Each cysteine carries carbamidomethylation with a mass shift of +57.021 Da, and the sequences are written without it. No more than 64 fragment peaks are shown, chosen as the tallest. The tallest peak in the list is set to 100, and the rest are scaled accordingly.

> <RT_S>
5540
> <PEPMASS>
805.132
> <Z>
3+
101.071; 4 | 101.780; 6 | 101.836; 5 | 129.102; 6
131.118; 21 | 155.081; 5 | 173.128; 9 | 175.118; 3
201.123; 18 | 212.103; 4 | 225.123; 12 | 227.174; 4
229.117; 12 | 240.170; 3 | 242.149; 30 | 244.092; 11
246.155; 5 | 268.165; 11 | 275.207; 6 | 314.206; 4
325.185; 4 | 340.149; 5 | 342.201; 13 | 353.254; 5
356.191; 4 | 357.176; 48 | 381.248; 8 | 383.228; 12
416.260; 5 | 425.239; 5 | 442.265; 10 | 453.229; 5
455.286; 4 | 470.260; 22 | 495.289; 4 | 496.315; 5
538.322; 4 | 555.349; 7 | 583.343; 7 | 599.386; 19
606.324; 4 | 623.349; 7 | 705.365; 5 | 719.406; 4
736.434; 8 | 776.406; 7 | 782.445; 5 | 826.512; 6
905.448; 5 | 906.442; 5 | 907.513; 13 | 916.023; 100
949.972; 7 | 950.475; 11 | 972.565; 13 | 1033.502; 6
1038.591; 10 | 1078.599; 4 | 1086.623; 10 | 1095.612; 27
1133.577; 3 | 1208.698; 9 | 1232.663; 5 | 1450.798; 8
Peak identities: 916.023 [y17²⁺], 357.176 [b3], 242.149 [b2], 1095.612 [y10], 470.260 [b4], 599.386 [y5], 201.123 [int(DL-CO)], 972.565 [y18²⁺], 342.201 [int(DLL)], 907.513 [y17-NH3²⁺], 229.117 [int(DL)], 225.123 [b2-NH3], 268.165 [int(LPG)], 244.092 [int(QD)], 1086.623 [y20²⁺], 442.265 [a4], 1038.591 [y9], 1208.698 [y11], 381.248 [int(LLPG)], 1450.798 [y13], 623.349 [int(PGIINQ)], 555.349 [a5], 583.343 [b5], 129.102 [y1-H2O], 826.512 [y7], 275.207 [y2], 340.149 [b3-NH3], 453.229 [b4-NH3], 155.081 [int(PG)], 782.445 [y14²⁺], 495.289 [int(PGIIN)], 227.174 [int(LL)], 212.103 [int(PN)], 325.185 [int(NLP)], 101.071 [immonium Q], 356.191 [int(INQ)], 719.406 [b7-H2O]
Sequences that fit:
* LQDLLPGIINQLGPDNLPNLKK (99%)
Chemical formula: C109H185N29O32 | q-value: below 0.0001 | From protein: Nascent polypeptide-associated complex subunit beta (Mp_1g07270, A0AAF6AMH8) | Precursor neutral mass: 2412.374 Da

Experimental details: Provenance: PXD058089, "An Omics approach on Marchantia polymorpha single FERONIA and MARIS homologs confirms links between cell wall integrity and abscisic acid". Material from Marchantia polymorpha was analysed. Conditions of this sample: run type: fraction series; material: thallus with rhizoids; pooled conditions: Tak-1, Tak-2, Mpfer-1, Mpmri-1; extract: strong cation exchange fractionation; fraction: SCX fraction 8. Digested with trypsin. Acquisition: HCD on Q Exactive Plus.